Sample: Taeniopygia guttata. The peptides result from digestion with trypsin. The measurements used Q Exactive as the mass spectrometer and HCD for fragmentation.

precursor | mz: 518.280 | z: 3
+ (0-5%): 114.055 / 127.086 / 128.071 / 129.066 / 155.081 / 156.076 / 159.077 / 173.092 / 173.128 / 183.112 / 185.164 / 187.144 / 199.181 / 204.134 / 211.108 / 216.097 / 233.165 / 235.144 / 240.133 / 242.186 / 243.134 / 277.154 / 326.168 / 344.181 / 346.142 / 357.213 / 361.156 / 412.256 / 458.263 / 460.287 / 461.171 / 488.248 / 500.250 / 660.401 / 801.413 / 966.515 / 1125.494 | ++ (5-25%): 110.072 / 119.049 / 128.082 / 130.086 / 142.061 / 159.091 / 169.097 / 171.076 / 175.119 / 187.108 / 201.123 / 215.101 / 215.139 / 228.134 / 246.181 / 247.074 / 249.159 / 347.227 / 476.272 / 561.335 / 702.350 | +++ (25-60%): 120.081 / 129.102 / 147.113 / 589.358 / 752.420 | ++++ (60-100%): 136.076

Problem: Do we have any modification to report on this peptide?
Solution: Negative.

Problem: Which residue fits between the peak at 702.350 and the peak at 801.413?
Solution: For a gap of 99.063, the match is valine (V), with residue mass 99.068.

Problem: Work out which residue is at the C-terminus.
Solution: K = lysine.

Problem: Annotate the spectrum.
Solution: y1 +K (147.113) | y2 +V (246.181) | y3 +T (347.227) | y4 +E (476.272) | y5 +L (589.358) | y6 +Y (752.420) | y8 +DV (966.515) | b2 +LK (242.186) | b3 +D (357.213) | b6 +MVD (702.350) | b7 +V (801.413) | y1-H2O (129.102) | y1-NH3 (130.086) | y4-H2O (458.263) | internal TV-CO (173.128) | internal TV-H2O (183.112) | internal VD-CO (187.108) | internal TV (201.123) | internal VD (215.101) | internal LE-CO (215.139) | internal LE (243.134) | internal DM (247.074) | internal YL-CO (249.159) | internal YL (277.154) | internal LET (344.181) | internal DMV (346.142) | internal DMVD (461.171) | imm Y (136.076)

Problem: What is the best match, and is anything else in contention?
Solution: LKDMVDVYLETVK, high

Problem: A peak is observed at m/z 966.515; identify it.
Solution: You are looking at y8 at m/z 966.515, which corresponds to the last 8 residues (DVYLETVK), charge 1+.

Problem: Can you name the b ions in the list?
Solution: b2, b3, b6 and b7.